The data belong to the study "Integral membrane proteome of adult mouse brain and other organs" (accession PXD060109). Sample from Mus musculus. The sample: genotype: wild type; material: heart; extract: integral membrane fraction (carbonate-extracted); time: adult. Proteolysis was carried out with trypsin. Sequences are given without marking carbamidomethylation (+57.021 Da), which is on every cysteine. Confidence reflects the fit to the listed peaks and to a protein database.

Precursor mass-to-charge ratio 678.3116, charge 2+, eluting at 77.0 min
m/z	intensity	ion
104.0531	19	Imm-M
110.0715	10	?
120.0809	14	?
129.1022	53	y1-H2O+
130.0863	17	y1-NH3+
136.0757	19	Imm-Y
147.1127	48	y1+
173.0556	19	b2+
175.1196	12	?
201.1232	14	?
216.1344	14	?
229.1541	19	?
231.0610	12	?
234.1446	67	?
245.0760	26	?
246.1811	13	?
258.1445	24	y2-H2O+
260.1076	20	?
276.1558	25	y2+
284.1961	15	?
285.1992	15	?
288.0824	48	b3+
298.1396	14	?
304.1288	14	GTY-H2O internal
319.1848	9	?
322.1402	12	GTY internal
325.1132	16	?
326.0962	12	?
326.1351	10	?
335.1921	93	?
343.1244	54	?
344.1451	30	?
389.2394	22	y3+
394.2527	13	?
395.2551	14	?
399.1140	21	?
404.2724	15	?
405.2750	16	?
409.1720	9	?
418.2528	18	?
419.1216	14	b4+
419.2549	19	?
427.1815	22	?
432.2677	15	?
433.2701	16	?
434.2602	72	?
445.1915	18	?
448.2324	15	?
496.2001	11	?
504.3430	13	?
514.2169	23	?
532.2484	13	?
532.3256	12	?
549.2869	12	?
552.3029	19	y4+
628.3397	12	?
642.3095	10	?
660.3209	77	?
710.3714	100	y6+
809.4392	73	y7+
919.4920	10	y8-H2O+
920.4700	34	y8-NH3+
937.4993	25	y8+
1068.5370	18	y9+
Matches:
* GN(+0.98)DMQVGTYIEK, 98%
PTMs: deamidation on N2
Molecular formula: C57H90N14O22S
Theoretical neutral mass: 1354.6075 Da
Precursor mass error: +0.9 ppm
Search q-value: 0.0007
Source protein: NADH-ubiquinone oxidoreductase 75 kDa subunit, mitochondrial (Ndufs1, Q91VD9)
Measured neutral mass: 1354.609 Da